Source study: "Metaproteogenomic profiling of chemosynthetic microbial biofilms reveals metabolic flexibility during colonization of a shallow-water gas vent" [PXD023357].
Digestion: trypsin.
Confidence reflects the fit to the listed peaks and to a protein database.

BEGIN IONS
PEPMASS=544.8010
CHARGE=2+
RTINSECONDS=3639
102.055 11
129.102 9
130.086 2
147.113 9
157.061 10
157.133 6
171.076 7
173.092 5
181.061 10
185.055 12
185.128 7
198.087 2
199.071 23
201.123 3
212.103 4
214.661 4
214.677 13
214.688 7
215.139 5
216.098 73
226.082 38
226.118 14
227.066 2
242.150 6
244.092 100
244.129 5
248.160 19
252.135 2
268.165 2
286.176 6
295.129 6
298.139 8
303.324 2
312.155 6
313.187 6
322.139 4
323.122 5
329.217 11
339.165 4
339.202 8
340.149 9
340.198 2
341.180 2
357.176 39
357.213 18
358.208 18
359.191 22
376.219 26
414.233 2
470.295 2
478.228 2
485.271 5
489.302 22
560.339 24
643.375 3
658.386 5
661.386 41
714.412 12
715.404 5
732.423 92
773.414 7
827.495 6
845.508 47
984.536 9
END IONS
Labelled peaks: imm(E) 102.055, y1-18 129.102, y1-17 130.086, y1 147.113, int. IA-28 157.133, int. AT 173.092, int. IA 185.128, a2 216.098, b2-18 226.082, int. ATA-18 226.118, b2-17 227.066, int. IQ 242.150, b2 244.092, int. ATA 244.129, y2 248.160, int. IAT-18 268.165, int. IAT 286.176, int. AIQ 313.187, b3-18 339.165, b3-17 340.149, b3 357.176, int. IATA 357.213, y3-18 358.208, y3-17 359.191, y3 376.219, int. TAIQ 414.233, y4 489.302, y5 560.339, y6-18 643.375, y6 661.386, y7-18 714.412, y7 732.423, y8-18 827.495, y8 845.508
Peptide candidates:
1. NEIATAIQTK, 0.99
Molecular formula: C46H81N13O17
Calculated mass: 1087.5873 Da
Mass error: +0.1 ppm
Matched intensity: 79%
Precursor neutral mass: 1087.587 Da
Order not shown by the fragments: N1-E2